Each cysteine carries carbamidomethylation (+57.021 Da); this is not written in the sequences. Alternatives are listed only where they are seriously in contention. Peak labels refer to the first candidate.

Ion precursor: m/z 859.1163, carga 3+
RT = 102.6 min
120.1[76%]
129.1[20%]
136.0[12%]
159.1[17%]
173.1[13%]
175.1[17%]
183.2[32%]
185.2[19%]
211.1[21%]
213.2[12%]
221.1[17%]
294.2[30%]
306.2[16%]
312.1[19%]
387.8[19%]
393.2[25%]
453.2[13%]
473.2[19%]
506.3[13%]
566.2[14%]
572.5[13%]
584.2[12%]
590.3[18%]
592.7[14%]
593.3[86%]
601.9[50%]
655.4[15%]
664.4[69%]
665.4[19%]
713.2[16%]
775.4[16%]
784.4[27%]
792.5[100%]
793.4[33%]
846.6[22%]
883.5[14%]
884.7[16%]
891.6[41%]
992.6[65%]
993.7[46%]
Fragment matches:
120.1: immonium F
159.1: b2
175.1: y1
306.2: b3
393.2: y3
473.2: b5-H2O
506.3: y4
590.3: b6
593.3: y5
601.9: y11++
664.4: y6
665.4: y6 isotope
775.4: y7-NH3
792.5: y7
793.4: y7 isotope
883.5: b17-H2O++
884.7: y16++
891.6: y8
992.6: y9
Best candidate: TGFGQVAFLHDAEPLTVQASLFAR
How sure: 0.99
Also possible: n/a
Modified residues: none | Error: +1.6 ppm | Explained intensity: 64% | Bond coverage: 13 of 23 | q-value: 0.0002 | Observed mass: 2574.327 Da | Residues whose order the peaks leave open: T1-G2, G4-V6, A7-F8, L9-E13, P14-L15, F22-A23

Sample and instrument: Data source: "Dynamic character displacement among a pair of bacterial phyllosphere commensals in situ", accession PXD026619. The study covers Rhizobium sp. Leaf68 and Sphingomonas sp. Leaf257. Proteins were proteolysed with trypsin. Run on Orbitrap Fusion, fragmented with HCD. Fragment m/z values are accurate only to about 0.5.